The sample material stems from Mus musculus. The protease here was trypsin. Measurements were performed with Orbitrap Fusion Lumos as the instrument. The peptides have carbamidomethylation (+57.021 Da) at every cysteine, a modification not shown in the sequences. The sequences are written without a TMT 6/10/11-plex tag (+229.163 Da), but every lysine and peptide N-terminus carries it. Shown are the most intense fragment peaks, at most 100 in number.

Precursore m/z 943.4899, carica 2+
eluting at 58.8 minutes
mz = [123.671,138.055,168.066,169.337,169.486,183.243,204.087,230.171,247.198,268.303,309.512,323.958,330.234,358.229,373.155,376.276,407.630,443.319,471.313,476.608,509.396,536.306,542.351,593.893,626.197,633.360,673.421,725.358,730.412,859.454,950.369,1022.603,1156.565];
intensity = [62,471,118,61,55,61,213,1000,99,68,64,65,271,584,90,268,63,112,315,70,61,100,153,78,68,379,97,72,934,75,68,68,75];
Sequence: QIANQCPDPPCK (0.99)
Modifications: only the fixed ones; Molecular formula: C74[13C]8H134N20[15N]2O24S2; Monoisotopic mass: 1884.9592 Da; Precursor mass error: +3.2 ppm; Bonds covered: 7 of 11; Protein's organism: Mus musculus; Precursor neutral mass: 1884.965 Da; Stretches of unproven order: N4-D8
Matched peaks:
whole tag: 230.171
a1: 330.234
b1: 358.229
y1: 376.276
a2: 443.319
b2: 471.313
y2: 536.306
b3: 542.351
y3: 633.360
y4: 730.412
b8: 1156.565